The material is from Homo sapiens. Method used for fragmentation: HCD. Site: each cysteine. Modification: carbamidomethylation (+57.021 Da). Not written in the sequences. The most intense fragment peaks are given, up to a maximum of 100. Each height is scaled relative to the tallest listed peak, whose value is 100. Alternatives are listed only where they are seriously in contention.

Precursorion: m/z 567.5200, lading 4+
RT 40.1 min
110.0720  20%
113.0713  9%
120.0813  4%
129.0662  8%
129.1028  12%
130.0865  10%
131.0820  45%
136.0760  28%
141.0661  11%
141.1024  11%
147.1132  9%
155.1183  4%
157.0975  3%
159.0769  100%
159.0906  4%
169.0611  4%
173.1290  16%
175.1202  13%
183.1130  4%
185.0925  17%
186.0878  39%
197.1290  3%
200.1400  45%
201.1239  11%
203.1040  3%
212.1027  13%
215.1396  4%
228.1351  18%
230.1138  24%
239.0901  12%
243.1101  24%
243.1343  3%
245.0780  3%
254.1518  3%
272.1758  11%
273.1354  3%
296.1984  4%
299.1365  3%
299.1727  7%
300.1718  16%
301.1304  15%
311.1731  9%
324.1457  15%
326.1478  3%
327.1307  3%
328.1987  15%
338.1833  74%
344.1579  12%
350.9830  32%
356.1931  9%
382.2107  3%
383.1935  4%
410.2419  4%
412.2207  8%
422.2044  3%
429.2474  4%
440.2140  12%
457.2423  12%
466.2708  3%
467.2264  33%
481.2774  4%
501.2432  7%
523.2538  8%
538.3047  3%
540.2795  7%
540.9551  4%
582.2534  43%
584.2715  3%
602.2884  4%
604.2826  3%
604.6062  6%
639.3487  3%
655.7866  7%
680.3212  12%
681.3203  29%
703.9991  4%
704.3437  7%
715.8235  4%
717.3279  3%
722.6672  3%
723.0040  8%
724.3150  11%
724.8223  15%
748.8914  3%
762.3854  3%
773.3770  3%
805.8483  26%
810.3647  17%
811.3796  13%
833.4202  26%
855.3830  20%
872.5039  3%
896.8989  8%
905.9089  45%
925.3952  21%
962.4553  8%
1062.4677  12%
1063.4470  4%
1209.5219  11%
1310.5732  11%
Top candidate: TGANITVYHTFHDEVDEYR
Est. probability: 90%
PTMs: none | Elemental formula: C100H143N27O34 | Intensity explained: 71% | From protein: DNA-dependent metalloprotease SPRTN (SPRTN, Q9H040) | Protein positions: 145-163 | Species: Homo sapiens | Observed mass: 2266.051 Da | Stretches of unproven order: F11-H12
Peak labels: 110.07 [immonium H] | 120.08 [immonium F] | 129.07 [internal-GA] | 131.08 [a2] | 136.08 [immonium Y] | 141.07 [b2-18] | 159.08 [b2] | 173.13 [internal-TV-28] | 175.12 [y1] | 183.11 [internal-TV-18] | 186.09 [internal-AN] | 197.13 [internal-IT-18] | 200.14 [internal-NI-28] | 201.12 [internal-TV] | 212.10 [b3-18] | 215.14 [internal-IT] | 228.14 [internal-NI] | 230.11 [b3] | 243.11 [internal-GAN] | 245.08 [internal-DE] | 273.14 [internal-YH-28] | 299.17 [internal-ANI] | 301.13 [internal-YH] | 326.15 [b4-18] | 327.13 [b4-17] | 338.18 [y2] | 344.16 [b4] | 356.19 [internal-GANI] | 429.25 [a5] | 440.21 [b5-17] | 457.24 [b5] | 467.23 [y3] | 501.24 [internal-TVYH] | 540.28 [b6-18] | 582.25 [y4] | 604.28 [y14^3] | 639.35 [b7-18] | 655.79 [y10^2] | 681.32 [y5] | 722.67 [y18^3] | 724.32 [y11^2] | 724.82 [y11^2 iso1] | 805.85 [y12^2] | 810.36 [y6] | 855.38 [y13^2] | 896.90 [y14-18^2] | 905.91 [y14^2] | 925.40 [y7] | 962.46 [y15^2] | 1209.52 [y9] | 1310.57 [y10]